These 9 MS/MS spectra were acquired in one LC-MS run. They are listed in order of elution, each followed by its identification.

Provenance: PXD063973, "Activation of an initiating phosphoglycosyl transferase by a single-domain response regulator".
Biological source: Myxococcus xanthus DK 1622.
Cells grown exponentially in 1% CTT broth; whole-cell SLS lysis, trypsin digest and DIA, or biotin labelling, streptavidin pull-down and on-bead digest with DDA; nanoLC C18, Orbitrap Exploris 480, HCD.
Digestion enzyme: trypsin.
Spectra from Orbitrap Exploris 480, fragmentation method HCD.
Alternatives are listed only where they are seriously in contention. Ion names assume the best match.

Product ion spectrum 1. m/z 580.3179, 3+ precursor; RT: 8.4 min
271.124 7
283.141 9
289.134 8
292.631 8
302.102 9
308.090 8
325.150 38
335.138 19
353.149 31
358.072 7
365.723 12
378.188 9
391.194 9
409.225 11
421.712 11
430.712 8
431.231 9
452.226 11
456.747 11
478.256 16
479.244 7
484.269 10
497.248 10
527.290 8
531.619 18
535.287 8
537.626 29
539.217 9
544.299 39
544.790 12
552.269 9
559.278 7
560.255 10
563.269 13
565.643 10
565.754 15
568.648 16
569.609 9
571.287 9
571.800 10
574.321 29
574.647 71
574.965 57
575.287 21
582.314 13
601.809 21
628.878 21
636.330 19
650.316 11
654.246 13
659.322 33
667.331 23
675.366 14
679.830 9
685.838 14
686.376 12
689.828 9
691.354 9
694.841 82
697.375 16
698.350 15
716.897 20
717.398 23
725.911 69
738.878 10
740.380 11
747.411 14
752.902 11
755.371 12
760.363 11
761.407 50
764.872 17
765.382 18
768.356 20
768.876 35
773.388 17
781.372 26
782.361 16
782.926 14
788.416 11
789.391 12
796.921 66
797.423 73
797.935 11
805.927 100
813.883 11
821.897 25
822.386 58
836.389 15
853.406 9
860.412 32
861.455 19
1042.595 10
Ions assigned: 686.38: y8, 1042.60: y11 +TVR, 628.88: y13 2+ +TI, 725.91: y15 2+ +GH, 805.93: y16 2+ +C(cam), 289.13: b2 +KC(cam), 292.63: b5 2+ +GHT, 527.29: b9 2+, 675.37: b13 2+, 761.41: b15 2+ +TA, 796.92: b16 2+ +A, 716.90: y15-H2O 2+, 717.40: y15-NH3 2+, 797.42: y16-NH3 2+, 271.12: b2-H2O, 781.37: b7-NH3, 391.19: b7-NH3 2+, 752.90: b15-NH3 2+, 788.42: b16-NH3 2+, 574.32: precursor-H2O 3+, 574.65: precursor-NH3 3+
Matches:
* KC(cam)GHTITVRPAGATAAK | very high, 99%
Chemical formula: C73H127N25O22S
Calculated monoisotopic mass: 1737.9308 Da
Organism: Myxococcus xanthus

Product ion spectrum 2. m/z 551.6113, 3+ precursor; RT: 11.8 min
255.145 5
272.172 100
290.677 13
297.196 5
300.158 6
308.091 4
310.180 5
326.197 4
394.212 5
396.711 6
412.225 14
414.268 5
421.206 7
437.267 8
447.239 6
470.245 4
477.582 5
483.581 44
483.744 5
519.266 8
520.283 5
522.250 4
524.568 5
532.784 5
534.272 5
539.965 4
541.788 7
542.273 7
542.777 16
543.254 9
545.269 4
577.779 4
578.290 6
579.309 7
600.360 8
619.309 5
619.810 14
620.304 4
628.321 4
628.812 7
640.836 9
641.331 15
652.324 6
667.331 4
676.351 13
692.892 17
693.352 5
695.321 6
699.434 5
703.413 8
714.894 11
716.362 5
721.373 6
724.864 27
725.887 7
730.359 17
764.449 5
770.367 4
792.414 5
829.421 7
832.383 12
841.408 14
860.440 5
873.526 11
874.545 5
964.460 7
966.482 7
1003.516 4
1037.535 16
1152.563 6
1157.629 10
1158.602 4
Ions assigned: 310.18: y2 +YK, 447.24: y3 +H, 641.33: y5 +GH, 770.37: y6 +E, 841.41: y7 +A, 421.21: y7 2+, 1037.54: y9 +PV, 519.27: y9 2+, 1152.56: y10 +D, 640.84: y11 2+ +K, 676.35: y12 2+ +A, 724.86: y13 2+ +P, 667.33: y12-H2O 2+, 716.36: y13-NH3 2+
Matches:
* GFPAKDPVAEGHHYK | very high, 99%
Chemical formula: C76H109N21O21
Calculated monoisotopic mass: 1651.8107 Da
Organism: Myxococcus xanthus

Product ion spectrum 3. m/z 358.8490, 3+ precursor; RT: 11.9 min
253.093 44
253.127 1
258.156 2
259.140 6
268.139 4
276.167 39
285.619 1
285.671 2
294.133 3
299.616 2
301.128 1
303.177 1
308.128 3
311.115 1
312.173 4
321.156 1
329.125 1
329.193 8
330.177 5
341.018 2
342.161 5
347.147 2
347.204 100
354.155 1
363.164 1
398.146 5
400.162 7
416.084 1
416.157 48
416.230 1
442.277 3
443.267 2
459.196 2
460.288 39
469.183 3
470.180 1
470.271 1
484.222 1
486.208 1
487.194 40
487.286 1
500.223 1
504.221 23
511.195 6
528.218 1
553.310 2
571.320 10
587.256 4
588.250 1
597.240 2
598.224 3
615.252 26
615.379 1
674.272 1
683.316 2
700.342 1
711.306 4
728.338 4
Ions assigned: 276.17: y2 +TR, 347.20: y3 +A, 460.29: y4 +L, 253.09: b2 +DH, 416.16: b3 +Y, 487.19: b4 +A, 615.25: b5 +Q, 308.13: b5 2+, 728.34: b6 +L, 258.16: y2-H2O, 259.14: y2-NH3, 329.19: y3-H2O, 330.18: y3-NH3, 442.28: y4-H2O, 571.32: y5-NH3, 285.67: y5-H2O 2+, 398.15: b3-H2O, 469.18: b4-H2O, 597.24: b5-H2O, 598.22: b5-NH3, 299.62: b5-NH3 2+, 711.31: b6-NH3, 459.20: a4, 587.26: a5, 700.34: a6, 301.13: int HY, 363.16: int YAQ, 500.22: int HYAQ
Matches:
* DHYAQLATR | very high, 99%
Chemical formula: C46H71N15O15
Calculated monoisotopic mass: 1073.5254 Da
Organism: Myxococcus xanthus

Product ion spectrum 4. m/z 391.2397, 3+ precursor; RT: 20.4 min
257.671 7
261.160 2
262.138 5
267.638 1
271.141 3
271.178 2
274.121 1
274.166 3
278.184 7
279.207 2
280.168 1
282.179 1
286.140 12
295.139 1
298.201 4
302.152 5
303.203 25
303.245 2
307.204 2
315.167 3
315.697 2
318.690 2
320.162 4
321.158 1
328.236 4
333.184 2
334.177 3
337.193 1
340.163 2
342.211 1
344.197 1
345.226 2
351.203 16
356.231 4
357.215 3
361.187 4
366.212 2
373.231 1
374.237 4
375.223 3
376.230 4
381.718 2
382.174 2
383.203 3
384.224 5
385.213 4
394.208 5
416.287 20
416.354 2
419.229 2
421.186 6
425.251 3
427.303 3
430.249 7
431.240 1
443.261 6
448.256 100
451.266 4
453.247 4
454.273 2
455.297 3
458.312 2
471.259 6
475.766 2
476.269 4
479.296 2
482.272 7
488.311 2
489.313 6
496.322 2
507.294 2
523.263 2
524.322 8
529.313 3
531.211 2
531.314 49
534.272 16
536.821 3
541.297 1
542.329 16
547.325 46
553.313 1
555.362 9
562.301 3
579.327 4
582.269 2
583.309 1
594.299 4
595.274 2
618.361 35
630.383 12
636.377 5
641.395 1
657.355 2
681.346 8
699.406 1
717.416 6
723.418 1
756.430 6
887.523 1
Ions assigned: 303.20: y3 +GVK, 416.29: y4 +I, 531.31: y5 +D, 630.38: y6 +V, 315.70: y6 2+, 717.42: y7 +S, 887.52: y9 +GL, 536.82: y11 2+ +KG, 342.21: b4, 455.30: b5 +L, 542.33: b6 +S, 641.40: b7 +V, 756.43: b8 +D, 699.41: y7-H2O, 524.32: b6-H2O, 427.30: a5, 286.14: int DIG, 315.17: int GGLS, 356.23: int KGGL, 357.22: int GLSV
Matches:
* VKGGLSVDIGVK | very high, 99%
Chemical formula: C52H94N14O16
Calculated monoisotopic mass: 1170.6972 Da
Organism: Myxococcus xanthus

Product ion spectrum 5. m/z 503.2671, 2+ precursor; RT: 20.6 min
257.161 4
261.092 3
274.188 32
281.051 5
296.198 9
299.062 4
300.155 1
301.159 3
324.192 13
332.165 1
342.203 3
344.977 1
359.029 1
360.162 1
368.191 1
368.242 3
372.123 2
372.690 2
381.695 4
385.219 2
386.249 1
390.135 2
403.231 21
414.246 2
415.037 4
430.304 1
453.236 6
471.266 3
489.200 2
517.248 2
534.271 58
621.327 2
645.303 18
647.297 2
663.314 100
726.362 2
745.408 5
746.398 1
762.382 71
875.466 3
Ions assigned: 430.30: y4, 745.41: y7 +AED, 332.17: b3 +M(ox)IA, 471.27: precursor-CH4SO 2+
Matches:
* M(ox)IAEDLGIK | high, 90%
Chemical formula: C43H76N10O15S
Calculated monoisotopic mass: 1004.5212 Da
Organism: Myxococcus xanthus
Apparently also in the isolation window: ELVEMEVR (2+), giving 274.19: y2, 342.20: b3, 403.23: y3, 534.27: y4, 663.31: y5, 762.38: y6, 875.47: y7

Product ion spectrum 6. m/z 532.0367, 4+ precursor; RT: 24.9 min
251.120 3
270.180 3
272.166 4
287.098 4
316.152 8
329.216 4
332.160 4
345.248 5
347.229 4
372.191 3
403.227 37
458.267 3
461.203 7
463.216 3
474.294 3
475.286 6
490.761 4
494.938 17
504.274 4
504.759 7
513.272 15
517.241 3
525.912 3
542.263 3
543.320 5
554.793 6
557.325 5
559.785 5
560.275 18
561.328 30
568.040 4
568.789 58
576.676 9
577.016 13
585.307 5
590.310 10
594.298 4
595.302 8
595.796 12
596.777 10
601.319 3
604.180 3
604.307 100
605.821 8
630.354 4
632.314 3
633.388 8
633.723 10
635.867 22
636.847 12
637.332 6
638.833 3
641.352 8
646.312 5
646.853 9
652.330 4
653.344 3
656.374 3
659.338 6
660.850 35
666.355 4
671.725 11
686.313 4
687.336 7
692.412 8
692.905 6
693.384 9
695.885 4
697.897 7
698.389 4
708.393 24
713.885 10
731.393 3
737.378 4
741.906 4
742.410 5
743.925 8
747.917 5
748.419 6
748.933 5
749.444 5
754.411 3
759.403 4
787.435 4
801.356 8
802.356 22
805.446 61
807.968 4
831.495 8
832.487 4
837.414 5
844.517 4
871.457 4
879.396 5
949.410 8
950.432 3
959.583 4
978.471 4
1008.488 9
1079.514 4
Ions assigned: 345.25: y3 +VVK, 474.29: y4 +E, 561.33: y5 +S, 708.39: y6 +F, 805.45: y7 +P, 403.23: y7 2+, 666.36: y18 3+, 329.22: b3 +KTV, 557.33: b5 +LD, 871.46: b8 +AQD, 504.76: b9 2+ +H, 568.79: b10 2+ +Q, 604.31: b11 2+ +A, 660.85: b12 2+ +L, 594.30: b16 3+, 543.32: y5-H2O, 272.17: y5-H2O 2+, 787.44: y7-H2O, 559.79: b10-H2O 2+, 560.28: b10-NH3 2+, 595.30: b11-H2O 2+, 595.80: b11-NH3 2+, 652.33: b12-NH3 2+, 316.15: int SEV, 332.16: int PFS, 461.20: int PFSE, 463.22: int FSEV, 659.34: int PFSEVV
Matches:
* KTVLDAQDHQALPFSEVVK | very high, 99%
Chemical formula: C95H153N25O30
Calculated monoisotopic mass: 2124.1215 Da
Organism: Myxococcus xanthus
Apparently also in the isolation window: GGDGILKEGEIVKGTVVQVTK (4+), giving 287.10: b4, 347.23: y3, 475.29: y4, 831.50: y8, 959.58: y9

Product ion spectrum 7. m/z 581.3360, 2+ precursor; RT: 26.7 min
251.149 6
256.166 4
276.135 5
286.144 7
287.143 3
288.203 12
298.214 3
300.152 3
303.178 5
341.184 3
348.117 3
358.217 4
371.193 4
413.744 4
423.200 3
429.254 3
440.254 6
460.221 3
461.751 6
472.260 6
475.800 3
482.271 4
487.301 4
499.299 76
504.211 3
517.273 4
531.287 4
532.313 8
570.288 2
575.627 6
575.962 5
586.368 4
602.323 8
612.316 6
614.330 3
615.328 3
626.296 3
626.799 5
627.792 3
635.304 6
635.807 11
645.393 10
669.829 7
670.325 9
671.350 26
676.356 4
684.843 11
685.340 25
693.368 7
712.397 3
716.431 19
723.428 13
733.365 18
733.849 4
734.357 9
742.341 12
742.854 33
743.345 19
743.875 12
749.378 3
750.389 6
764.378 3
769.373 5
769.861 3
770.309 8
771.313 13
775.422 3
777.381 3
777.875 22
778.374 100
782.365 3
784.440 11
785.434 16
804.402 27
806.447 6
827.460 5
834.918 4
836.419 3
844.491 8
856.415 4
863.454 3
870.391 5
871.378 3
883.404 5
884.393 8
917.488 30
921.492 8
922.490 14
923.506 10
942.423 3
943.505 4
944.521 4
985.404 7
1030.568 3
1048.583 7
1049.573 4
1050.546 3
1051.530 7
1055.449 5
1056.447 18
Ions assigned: 532.31: y5, 645.39: y6 +L, 716.43: y7 +A, 844.49: y8 +Q, 1048.58: y10 +GF, 517.27: b5, 944.52: b9, 827.46: y8-NH3, 413.74: y8-H2O 2+, 1030.57: y10-H2O
Matches:
* LGFQALSQVAK | high, 90%
Chemical formula: C53H88N14O15
Calculated monoisotopic mass: 1160.6554 Da
Organism: Myxococcus xanthus

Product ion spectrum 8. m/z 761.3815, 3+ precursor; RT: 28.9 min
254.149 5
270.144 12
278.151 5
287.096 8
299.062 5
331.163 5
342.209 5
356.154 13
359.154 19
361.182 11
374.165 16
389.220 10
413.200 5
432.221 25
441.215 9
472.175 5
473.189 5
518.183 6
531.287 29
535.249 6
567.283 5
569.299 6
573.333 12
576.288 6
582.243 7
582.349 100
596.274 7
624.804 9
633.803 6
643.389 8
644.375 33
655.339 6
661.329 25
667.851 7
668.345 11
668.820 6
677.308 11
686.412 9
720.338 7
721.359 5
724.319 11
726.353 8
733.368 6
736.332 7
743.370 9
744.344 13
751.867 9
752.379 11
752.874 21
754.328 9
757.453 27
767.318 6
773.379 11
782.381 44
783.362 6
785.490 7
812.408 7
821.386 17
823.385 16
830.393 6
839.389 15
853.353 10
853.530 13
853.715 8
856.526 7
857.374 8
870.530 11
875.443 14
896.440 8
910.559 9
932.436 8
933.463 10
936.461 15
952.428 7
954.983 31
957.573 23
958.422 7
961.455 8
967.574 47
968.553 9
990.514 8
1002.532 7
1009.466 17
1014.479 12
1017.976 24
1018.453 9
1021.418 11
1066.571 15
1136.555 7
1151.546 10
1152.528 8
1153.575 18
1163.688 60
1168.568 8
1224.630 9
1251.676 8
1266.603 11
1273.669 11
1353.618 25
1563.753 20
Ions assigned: 361.18: y3 +GER, 432.22: y4 +A, 531.29: y5 +V, 644.38: y6 +L, 757.45: y7 +L, 870.53: y8 +L, 957.57: y9 +S, 954.98: y19 2+, 374.17: b4, 857.37: b9, 356.15: b4-H2O
Matches:
* ASSQPPSDSPADNASLLLVAGER | high, 90%
Chemical formula: C95H156N28O37
Calculated monoisotopic mass: 2281.1186 Da
Organism: Myxococcus xanthus

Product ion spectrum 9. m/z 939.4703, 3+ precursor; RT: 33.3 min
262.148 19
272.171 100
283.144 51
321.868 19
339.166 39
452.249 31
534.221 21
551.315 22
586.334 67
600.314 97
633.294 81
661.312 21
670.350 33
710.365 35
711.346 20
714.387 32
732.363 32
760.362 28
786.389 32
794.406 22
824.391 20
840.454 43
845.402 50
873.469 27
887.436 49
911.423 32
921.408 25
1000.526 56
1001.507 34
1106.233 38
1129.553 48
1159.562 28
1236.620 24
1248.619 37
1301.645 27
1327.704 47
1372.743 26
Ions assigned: 600.31: y6, 786.39: y7 +W, 887.44: y8 +T, 1000.53: y9 +L, 1129.55: y10 +E, 670.35: y12 2+ +PL, 534.22: b5, 633.29: b6 +V
Matches:
* AFEGEVPFKGEAGGTPLELTWPAAEGR | high, 90%
Chemical formula: C128H190N32O40
Calculated monoisotopic mass: 2815.3817 Da
Organism: Myxococcus xanthus